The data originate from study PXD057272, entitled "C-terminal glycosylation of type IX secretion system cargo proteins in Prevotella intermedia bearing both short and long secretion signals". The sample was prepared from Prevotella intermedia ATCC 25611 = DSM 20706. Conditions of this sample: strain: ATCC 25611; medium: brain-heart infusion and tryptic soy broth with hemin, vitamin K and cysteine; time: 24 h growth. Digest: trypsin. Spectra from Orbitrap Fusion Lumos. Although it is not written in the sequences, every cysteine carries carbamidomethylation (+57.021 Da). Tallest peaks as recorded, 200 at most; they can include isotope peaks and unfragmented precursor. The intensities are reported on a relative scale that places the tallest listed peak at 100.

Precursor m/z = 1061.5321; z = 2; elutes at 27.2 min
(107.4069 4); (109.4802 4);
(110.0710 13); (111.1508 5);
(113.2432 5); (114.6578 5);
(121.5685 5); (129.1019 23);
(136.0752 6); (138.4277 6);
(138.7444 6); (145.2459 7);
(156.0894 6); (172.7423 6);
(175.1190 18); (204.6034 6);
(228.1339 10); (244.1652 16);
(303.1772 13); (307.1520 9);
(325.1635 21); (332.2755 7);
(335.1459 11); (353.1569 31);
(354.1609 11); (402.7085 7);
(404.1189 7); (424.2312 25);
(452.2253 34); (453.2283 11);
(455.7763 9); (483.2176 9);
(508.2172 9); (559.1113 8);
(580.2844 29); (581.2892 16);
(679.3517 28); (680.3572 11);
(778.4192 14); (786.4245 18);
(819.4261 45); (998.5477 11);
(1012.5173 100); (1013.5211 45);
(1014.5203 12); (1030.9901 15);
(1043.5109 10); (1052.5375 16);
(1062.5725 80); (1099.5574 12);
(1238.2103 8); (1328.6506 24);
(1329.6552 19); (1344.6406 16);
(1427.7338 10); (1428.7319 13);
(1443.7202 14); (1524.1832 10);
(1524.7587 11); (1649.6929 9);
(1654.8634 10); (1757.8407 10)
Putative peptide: SGSHVQVVGTASPEGGAALNQR, 0.90
PTMs: none; Molecular formula: C87H144N30O32; Theoretical neutral mass: 2121.0563 Da; Precursor error: -3.1 ppm; Measured neutral mass: 2121.050 Da; Order not fixed by the main ion series: S1-V5, Q6-V7, G9-A11, P13-E14, G15-N20
Fragment assignments: 1012.5173 (y10); 1013.5211 (y10 isotope); 819.4261 (y17-NH3 2+); 452.2253 (internal SHVQ); 1328.6506 (y14); 1329.6552 (y14 isotope); 786.4245 (y8); 175.1190 (y1); 1052.5375 (precursor-H2O 2+); 1428.7319 (y15 isotope); 303.1772 (y2); 110.0710 (imm. H); 1014.5203 (y10 2nd isotope); 1099.5574 (y11); 453.2283 (internal SHVQ isotope); 1654.8634 (y17); 1427.7338 (y15); 483.2176 (internal PEGGAA)